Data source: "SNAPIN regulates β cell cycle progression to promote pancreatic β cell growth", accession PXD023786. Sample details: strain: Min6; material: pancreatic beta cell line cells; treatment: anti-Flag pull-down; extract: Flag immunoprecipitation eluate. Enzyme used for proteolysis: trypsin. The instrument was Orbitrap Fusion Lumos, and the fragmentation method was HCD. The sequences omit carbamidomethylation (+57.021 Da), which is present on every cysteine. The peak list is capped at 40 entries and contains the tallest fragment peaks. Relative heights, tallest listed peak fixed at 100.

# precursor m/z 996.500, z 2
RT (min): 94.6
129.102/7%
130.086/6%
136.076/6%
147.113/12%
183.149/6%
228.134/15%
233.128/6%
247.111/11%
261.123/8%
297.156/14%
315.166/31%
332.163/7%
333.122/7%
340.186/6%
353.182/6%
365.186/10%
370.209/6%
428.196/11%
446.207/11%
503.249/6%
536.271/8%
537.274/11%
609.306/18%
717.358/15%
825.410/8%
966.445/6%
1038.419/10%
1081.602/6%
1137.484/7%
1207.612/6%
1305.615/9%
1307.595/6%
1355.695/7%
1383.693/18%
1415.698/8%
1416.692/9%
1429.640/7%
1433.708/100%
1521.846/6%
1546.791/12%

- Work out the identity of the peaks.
  147.113: y(1) | 365.186: y(3) | 609.306: y(5) | 1207.612: y(10) | 1433.708: y(12) | 717.358: y(12)++ | 1546.791: y(13) | 228.134: b(2) | 315.166: b(3) | 446.207: b(4) | 1383.693: b(12) | 129.102: y(1)-H2O | 130.086: y(1)-NH3 | 261.123: y(2)-NH3 | 1415.698: y(12)-H2O | 1416.692: y(12)-NH3 | 297.156: b(3)-H2O | 428.196: b(4)-H2O | 1355.695: a(12) | 332.163: int SML | 333.122: int NSM | 340.186: int LPE

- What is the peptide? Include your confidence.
  LNSMLPEAERLEPFSMK
Probability correct: 99%